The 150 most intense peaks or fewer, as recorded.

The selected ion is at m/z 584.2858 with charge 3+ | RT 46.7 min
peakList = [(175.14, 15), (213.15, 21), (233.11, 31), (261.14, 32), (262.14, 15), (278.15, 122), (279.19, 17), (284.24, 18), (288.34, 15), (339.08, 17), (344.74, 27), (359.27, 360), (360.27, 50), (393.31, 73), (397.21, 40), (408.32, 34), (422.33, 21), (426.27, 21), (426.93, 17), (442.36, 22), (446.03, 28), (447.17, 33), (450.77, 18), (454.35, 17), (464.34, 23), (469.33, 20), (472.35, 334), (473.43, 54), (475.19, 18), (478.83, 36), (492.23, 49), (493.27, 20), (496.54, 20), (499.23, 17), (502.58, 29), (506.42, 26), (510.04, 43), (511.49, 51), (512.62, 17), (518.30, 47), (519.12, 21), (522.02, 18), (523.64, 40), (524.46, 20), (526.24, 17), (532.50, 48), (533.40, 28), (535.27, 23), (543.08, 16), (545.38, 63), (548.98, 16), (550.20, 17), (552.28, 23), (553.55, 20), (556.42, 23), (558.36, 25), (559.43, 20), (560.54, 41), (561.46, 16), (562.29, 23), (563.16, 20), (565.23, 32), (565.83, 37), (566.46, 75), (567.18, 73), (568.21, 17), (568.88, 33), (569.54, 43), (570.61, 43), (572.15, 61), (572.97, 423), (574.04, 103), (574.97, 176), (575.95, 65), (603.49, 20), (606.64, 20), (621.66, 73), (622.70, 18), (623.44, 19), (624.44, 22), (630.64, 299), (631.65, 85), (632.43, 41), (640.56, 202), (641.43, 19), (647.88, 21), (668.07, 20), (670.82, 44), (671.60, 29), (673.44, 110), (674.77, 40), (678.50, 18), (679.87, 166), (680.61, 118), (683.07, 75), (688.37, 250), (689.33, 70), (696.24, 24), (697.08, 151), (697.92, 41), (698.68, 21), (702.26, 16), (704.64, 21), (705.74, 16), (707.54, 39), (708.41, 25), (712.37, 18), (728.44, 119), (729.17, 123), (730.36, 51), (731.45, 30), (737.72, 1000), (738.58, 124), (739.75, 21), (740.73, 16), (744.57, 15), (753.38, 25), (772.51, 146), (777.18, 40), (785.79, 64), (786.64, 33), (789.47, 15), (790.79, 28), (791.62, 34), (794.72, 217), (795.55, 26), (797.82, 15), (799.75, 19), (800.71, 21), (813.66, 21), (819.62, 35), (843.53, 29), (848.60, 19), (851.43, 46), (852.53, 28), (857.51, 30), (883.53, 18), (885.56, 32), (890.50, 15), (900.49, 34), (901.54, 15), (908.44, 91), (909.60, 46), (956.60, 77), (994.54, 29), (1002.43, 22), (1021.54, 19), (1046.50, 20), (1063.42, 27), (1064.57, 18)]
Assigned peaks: {"359.27": "y3", "472.35": "y4", "688.37": "y6", "851.43": "y7", "426.27": "y7++", "908.44": "y8", "630.64": "y11++", "679.87": "y12++", "737.72": "y13++", "794.72": "y14++", "278.15": "b2", "492.23": "b4", "843.53": "b7", "900.49": "b8", "640.56": "b11++", "697.08": "b12++", "728.44": "y13-H2O++", "261.14": "b2-NH3", "360.27": "y3 iso1", "473.43": "y4 iso1", "493.27": "b4 iso1", "689.33": "y6 iso1", "852.53": "y7 iso1", "901.54": "b8 iso1", "909.60": "y8 iso1"}
Peptide call: YNDVTHIGYTDLPSR (99%)
Elemental formula: C77H115N21O26
Calculated monoisotopic mass: 1749.8322 Da
Matched intensity: 44%
Backbone bonds with an ion: 9 of 14
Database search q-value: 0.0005
Protein: NAD(P) transhydrogenase, mitochondrial (CGI_10012611, K1QU53)
Precursor neutral mass: 1749.836 Da
Order not shown by the fragments: T5-I7, T10-D11, P13-R15

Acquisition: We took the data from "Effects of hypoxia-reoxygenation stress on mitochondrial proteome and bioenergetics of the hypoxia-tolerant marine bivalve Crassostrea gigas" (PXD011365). Species sampled: Magallana gigas. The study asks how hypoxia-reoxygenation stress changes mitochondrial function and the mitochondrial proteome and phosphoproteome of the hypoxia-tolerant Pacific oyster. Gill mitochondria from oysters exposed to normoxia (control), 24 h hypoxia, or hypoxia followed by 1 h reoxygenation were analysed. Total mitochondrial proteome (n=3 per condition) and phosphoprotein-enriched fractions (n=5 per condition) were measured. The sample: material: gill mitochondria. The peptides come from proteins digested with trypsin. Fragmentation method: CID. Low-resolution MS/MS; allow 0.5 m/z on fragment masses.